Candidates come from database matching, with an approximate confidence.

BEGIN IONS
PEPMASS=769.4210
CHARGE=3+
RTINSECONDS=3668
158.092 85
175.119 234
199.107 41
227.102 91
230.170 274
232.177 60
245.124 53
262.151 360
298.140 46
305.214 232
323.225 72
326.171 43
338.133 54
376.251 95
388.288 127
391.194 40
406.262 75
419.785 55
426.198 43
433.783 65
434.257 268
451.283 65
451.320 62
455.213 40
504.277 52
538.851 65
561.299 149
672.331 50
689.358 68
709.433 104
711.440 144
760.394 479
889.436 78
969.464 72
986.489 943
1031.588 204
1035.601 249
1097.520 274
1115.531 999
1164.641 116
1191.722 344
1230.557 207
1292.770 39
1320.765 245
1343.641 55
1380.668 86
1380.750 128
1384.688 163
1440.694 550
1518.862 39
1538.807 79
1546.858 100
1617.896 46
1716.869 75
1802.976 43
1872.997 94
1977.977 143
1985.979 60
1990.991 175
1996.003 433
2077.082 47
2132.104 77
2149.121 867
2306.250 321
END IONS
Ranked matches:
1) (tmtpro)-EK(tmtpro)PLDEPEAQGLESR (99%)
Theoretical neutral mass: 2305.2411 Da | Error: +0.0 ppm | Intensity explained: 64% | Bonds covered: 14 of 14 | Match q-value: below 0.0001 | Protein match: Death-inducer obliterator 1 (Dido1, Q8C9B9) | Protein positions: 2109-2123 | Protein's organism: Mus musculus | Precursor neutral mass: 2305.241 Da
Fragment ions:
1115.531: y10+
986.489: y9+
1440.694: y13+
760.394: y7+
262.151: y2+
1191.722: b5+
2306.250: precursor+
1097.520: y10-H2O+
434.257: b1+
1320.765: b6+
175.119: y1+
305.214: tag ion
1230.557: y11+
561.299: y5+
1546.858: b8+
1872.997: y14+
227.102: int EP
158.092: y1-NH3+
889.436: y8+
406.262: a1+
969.464: y9-NH3+
689.358: y6+
433.783: b2++
538.851: b4++
1343.641: y12+
245.124: y2-NH3+
504.277: y4+
672.331: y12++
298.140: int PEA
1617.896: b9+
426.198: int PEAQ
1802.976: b11+
326.171: int PLD
199.107: int EP-CO
391.194: y3+
455.213: int PLDE
1518.862: a8+
1292.770: a6+

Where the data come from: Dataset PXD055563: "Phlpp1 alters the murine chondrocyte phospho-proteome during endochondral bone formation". The sample was sourced from Mus musculus. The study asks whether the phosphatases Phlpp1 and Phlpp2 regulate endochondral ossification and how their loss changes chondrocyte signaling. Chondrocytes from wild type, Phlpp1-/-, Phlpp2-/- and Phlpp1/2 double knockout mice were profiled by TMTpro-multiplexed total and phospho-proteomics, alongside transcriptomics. Experimental condition: material: chondrocytes; extract: total protein (unenriched); fraction: 05. Proteolysis was carried out with trypsin. Instrument | Orbitrap Fusion Lumos.